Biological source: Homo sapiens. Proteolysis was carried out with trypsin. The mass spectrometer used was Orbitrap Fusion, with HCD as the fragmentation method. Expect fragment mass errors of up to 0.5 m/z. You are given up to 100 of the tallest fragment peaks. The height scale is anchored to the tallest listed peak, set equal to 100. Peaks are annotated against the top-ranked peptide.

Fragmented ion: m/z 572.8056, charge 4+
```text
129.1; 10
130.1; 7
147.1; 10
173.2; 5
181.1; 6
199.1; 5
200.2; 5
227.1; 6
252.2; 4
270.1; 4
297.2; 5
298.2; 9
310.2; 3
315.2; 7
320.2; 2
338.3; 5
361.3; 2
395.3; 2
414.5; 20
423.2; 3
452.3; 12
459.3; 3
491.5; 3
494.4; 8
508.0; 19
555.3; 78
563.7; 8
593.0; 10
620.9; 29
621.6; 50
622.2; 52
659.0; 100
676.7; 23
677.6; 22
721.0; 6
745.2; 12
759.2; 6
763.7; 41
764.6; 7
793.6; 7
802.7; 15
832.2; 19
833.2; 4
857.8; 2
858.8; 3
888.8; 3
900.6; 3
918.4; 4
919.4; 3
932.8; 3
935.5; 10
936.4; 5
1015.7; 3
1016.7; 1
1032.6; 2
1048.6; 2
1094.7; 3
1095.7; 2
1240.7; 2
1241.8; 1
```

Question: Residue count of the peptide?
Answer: Number of residues: 20.

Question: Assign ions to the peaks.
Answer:
555.3 → y14^3+
763.7 → y13^2+
620.9 → y10^2+
414.5 → y10^3+
832.2 → y14^2+
452.3 → y11^3+
593.0 → y15^3+
129.1 → y1-H2O
147.1 → y1
935.5 → b9
298.2 → b3
227.1 → b2
199.1 → a2
936.4 → b9 iso1
918.4 → b9-NH3
270.1 → a3
888.8 → y15^2+
1015.7 → y8
919.4 → b9-NH3 iso1
361.3 → y3
1240.7 → y10
1048.6 → b10
1016.7 → y8 iso1
1241.8 → y10 iso1

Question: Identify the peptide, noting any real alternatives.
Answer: (pyro)-QDAQSLHGDIPQKQREITLK - 0.99

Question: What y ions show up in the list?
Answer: y1, y3, y8, y10, y11, y13, y14 and y15.